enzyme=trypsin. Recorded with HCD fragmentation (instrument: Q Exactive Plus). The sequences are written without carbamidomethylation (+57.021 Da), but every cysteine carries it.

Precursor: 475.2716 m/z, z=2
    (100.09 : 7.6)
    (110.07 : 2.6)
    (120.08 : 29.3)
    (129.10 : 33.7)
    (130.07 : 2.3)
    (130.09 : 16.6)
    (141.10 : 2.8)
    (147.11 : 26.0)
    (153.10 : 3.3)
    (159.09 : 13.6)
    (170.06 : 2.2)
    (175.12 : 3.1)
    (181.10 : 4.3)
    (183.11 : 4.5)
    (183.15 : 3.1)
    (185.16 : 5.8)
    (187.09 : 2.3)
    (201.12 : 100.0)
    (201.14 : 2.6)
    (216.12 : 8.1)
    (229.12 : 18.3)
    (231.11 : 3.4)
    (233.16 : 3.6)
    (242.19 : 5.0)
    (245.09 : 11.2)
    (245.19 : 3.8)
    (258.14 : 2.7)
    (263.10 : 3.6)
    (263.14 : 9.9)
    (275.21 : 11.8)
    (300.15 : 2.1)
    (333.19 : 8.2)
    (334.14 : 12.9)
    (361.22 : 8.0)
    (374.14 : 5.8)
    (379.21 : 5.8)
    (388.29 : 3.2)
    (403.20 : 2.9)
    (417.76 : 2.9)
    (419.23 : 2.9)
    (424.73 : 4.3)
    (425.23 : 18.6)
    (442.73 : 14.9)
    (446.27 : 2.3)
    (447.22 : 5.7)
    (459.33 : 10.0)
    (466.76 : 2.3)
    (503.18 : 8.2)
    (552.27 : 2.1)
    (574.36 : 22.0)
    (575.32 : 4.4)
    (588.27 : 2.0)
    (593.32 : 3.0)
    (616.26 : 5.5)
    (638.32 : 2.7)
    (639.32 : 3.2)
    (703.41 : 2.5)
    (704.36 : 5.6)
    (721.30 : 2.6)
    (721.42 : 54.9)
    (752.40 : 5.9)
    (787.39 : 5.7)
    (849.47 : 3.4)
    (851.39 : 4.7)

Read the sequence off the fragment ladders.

Precursor m/z 475.2716, charge 2+, neutral mass 948.529 Da.

The y series is read from the C-terminus and starts from water plus a proton (19.018):
y1 147.11: +128.09 = K
y2 275.21: +128.10 = K
y3 388.29: +113.08 = L/I
y4 459.33: +71.04 = A
y5 574.36: +115.03 = D
y6 721.42: +147.06 = F
From the final y ion to the full peptide (MH+): 228.12 = a gap consistent with D + L/I, or E + V

Result: <gap 228.12>FDALKK, incomplete where a mass is shown. I and L are not distinguished.

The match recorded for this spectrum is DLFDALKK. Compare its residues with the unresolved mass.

- DL: calculated 228.111, observed 228.12
Its calculated mass is 948.528 Da, and the precursor gives 948.529.

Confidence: 99%
Assignments: imm(F) (120.08); y1-18 (129.10); y1-17 (130.09); y1 (147.11); a2 (201.12); b2 (229.12); int(LK) (242.19); int(FD) (263.10); y2 (275.21); int(DAL) (300.15); int(FDA) (334.14); y6^2 (361.22); y3 (388.29); y7^2 (417.76); int(LFDA) (447.22); y4 (459.33); precursor-17^2 (466.76); y5 (574.36); y6-18 (703.41); y6 (721.42)